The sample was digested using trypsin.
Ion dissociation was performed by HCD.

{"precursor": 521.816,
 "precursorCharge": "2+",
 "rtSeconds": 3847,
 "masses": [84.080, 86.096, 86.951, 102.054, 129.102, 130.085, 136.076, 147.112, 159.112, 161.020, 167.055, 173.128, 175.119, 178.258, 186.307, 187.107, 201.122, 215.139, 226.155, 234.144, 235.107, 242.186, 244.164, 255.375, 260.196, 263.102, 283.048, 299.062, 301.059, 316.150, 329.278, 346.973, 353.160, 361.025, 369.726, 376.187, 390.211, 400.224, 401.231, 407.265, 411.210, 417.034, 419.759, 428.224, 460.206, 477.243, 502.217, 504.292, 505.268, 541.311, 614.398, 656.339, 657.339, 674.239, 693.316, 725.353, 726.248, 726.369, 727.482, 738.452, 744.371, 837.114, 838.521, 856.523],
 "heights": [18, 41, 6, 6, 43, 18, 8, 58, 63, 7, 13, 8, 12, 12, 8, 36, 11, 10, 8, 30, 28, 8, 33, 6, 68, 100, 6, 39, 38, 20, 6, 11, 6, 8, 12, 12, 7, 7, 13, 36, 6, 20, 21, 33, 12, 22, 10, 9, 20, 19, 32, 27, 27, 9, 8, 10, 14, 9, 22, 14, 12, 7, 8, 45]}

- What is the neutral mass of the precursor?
  1041.617 Da [(m/z − 1.00728) × 2].

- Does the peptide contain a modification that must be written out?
  None.

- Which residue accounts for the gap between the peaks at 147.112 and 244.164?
  The spacing of 97.052 matches proline (P), whose residue mass is 97.053.

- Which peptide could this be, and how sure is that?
  SVELTIRPK
How sure: 0.98

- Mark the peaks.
  K-NH3 immonium = 84.08 | L/I immonium = 86.10 | E immonium = 102.05 | y1-H2O = 129.10 | y1-NH3 = 130.09 | y1 = 147.11 | a2 = 159.11 | b2 = 187.11 | y2-H2O = 226.16 | y2 = 244.16 | b3 = 316.15 | y7-H2O^2 = 419.76 | y5 = 614.40 | y6 = 727.48 | y7-H2O = 838.52 | y7 = 856.52

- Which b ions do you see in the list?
  b2 and b3.